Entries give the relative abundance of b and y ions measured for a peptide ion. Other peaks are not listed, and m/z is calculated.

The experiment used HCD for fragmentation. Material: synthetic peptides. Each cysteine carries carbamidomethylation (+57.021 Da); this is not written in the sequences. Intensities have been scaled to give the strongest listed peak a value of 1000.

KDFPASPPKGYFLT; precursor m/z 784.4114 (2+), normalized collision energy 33
120.066  73 "y1",
233.150  64 "y2",
244.129  400 "b2",
391.198  838 "b3",
461.755  19 "y8^2+",
488.250  53 "b4",
513.274  52 "b10^2+",
543.281  172 "y4",
559.287  127 "b5",
589.316  78 "y11^2+",
594.806  64 "b11^2+",
600.303  38 "y5",
646.320  565 "b6",
662.850  21 "y12^2+",
668.340  48 "b12^2+",
724.882  69 "b13^2+",
728.398  46 "y6",
743.372  96 "b7",
825.451  151 "y7",
840.425  30 "b8",
922.503  1000 "y8",
968.520  76 "b9",
1009.535  157 "y9",
1025.542  44 "b10",
1080.572  66 "y10",
1177.625  297 "y11",
1188.605  73 "b11",
1324.694  33 "y12",
1335.673  28 "b12",
1439.721  16 "y13"

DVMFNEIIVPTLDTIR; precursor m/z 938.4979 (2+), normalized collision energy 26
175.119  7 "y1",
215.103  75 "b2",
346.143  164 "b3",
389.251  31 "y3",
493.212  51 "b4",
607.254  27 "b5",
718.409  7 "y6",
736.297  233 "b6",
815.462  1000 "y7",
849.381  146 "b7",
914.531  545 "y8",
962.465  93 "b8",
1027.615  690 "y9",
1061.534  48 "b9",
1140.699  247 "y10",
1269.741  109 "y11",
1383.784  125 "y12",
1530.853  27 "y13"

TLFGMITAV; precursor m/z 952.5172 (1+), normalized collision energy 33
118.086  19 "y1",
189.123  117 "y2",
215.139  1000 "b2",
290.171  153 "y3",
362.207  220 "b3",
403.255  47 "y4",
419.229  772 "b4",
534.296  51 "y5",
550.269  621 "b5",
663.353  106 "b6",
764.401  44 "b7"

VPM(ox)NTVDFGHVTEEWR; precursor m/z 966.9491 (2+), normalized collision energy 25
175.119  125 "y1",
197.128  66 "b2",
361.198  313 "y2",
458.207  65 "b4",
490.241  128 "y3",
559.254  172 "b5",
619.283  97 "y4",
658.323  138 "b6",
720.331  338 "y5",
738.349  25 "y12^2+",
773.350  270 "b7",
795.371  83 "y13^2+",
819.400  185 "y6",
868.888  386 "y14^2+",
917.415  1000 "y15^2+",
920.418  65 "b8",
956.458  141 "y7",
1013.480  352 "y8",
1114.499  93 "b10",
1160.548  467 "y9",
1213.567  96 "b11",
1275.575  402 "y10",
1314.615  30 "b12",
1374.644  190 "y11",
1443.657  45 "b13",
1475.691  93 "y12",
1572.700  89 "b14",
1589.734  116 "y13",
1736.770  69 "y14",
1758.779  50 "b15"